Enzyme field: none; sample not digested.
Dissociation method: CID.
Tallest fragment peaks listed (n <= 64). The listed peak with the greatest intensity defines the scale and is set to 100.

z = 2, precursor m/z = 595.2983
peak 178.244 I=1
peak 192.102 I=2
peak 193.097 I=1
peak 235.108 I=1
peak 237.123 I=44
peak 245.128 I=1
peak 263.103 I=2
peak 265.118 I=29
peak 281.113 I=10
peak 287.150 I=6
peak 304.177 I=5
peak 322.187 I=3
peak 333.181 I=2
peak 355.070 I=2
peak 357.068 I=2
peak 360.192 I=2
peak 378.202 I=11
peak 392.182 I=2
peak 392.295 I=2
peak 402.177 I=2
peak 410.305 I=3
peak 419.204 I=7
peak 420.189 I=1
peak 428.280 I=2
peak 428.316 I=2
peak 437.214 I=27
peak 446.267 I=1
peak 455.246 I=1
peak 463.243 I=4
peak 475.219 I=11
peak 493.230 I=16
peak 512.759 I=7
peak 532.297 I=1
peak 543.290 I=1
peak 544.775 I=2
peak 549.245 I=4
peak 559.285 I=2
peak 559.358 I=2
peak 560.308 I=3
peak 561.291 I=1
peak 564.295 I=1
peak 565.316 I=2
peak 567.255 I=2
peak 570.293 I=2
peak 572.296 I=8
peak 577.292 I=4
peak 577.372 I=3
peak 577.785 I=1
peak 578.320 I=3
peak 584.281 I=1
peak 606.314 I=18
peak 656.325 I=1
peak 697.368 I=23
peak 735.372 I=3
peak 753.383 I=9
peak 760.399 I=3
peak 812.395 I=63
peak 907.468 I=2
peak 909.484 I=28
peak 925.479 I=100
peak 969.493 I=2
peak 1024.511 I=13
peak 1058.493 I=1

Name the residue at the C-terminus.
F, phenylalanine.

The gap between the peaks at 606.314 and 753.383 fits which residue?
It works out to 147.069, which fits phenylalanine (F) (residue mass 147.068).

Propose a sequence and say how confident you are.
TYLDIFRDF (99%)

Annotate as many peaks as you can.
m/z 237.123: a2
m/z 263.103: y2-18
m/z 265.118: b2
m/z 281.113: y2
m/z 304.177: int FR
m/z 360.192: b3-18
m/z 378.202: b3
m/z 392.182: int YLD
m/z 419.204: y3-18
m/z 420.189: y3-17
m/z 437.214: y3
m/z 455.246: b7^2
m/z 463.243: y7^2
m/z 475.219: b4-18
m/z 493.230: b4
m/z 512.759: b8^2
m/z 544.775: y8^2
m/z 567.255: y4-17
m/z 578.320: a5
m/z 584.281: y4
m/z 606.314: b5
m/z 697.368: y5
m/z 735.372: b6-18
m/z 753.383: b6
m/z 812.395: y6
m/z 907.468: y7-18
m/z 909.484: b7
m/z 925.479: y7
m/z 1024.511: b8

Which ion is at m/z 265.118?
m/z 265.118 corresponds to b2, i.e. the first 2 residues (TY), charge 1+.